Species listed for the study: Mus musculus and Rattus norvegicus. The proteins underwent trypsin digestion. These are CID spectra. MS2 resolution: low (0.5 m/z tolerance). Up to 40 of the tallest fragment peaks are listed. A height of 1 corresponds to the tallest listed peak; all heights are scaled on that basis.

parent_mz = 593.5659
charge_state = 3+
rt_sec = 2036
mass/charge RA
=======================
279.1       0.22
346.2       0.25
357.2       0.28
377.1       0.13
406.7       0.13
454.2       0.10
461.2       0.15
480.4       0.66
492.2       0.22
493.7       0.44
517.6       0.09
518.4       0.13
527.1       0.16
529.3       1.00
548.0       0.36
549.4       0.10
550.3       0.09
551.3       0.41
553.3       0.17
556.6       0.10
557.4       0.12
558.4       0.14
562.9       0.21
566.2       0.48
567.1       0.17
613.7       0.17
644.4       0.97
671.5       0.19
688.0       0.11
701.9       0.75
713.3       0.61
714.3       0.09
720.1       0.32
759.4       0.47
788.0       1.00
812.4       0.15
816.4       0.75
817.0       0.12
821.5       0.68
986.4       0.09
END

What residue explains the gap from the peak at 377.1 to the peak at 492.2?
Difference 115.1, in line with aspartate (D) (residue mass 115.0).

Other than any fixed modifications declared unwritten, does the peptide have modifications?
Yes, namely oxidation on M1 and propionamide on C9.

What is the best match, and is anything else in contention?
M(ox)GGDDVMAC(pam)VHDDNGR
Confidence: fairly confident, 90%

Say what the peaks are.
y9^2+ 529.3, y14^2+ 788.0, y11^2+ 644.4, y15^2+ 816.4, y12^2+ 701.9, y6 713.3, y13^2+ 759.4, y8^2+ 493.7, y6^2+ 357.2, y3 346.2, b5 492.2, y4 461.2, y7 812.4, b4 377.1, y7^2+ 406.7, y8 986.4, y6 isotope 714.3

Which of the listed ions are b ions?
b4 and b5.

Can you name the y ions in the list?
y3, y4, y6, y7, y8, y9, y11, y12, y13, y14 and y15.